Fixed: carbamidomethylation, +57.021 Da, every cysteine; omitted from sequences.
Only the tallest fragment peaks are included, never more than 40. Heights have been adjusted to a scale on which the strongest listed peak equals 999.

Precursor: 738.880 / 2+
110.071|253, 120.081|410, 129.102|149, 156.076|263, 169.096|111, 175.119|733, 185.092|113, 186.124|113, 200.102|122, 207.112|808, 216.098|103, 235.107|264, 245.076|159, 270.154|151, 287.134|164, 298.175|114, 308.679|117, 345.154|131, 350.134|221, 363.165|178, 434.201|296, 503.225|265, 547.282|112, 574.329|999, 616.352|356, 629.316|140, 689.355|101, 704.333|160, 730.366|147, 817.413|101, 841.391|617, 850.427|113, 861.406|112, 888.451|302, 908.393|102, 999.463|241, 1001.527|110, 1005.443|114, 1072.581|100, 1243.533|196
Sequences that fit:
- FSQALAQDP[Oxidation]ATRR: 0.70
- another sequence or form: 0.30
Neutral mass: 1475.745 Da
Ion assignments:
- y1, 175.12
- y5, 616.35
- b2, 235.11
- b3, 363.17
- b4, 434.20
- b5, 547.28
- b8, 861.41
- b3-H2O, 345.15
- a2, 207.11
- p-NH3²⁺, 730.37
- SQA internal, 287.13
- Imm-F, 120.08

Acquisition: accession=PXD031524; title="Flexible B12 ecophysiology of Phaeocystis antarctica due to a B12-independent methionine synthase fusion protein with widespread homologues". Organism(s): Phaeocystis antarctica. Digestion of the proteins employed trypsin. Instrument for these spectra: Q Exactive.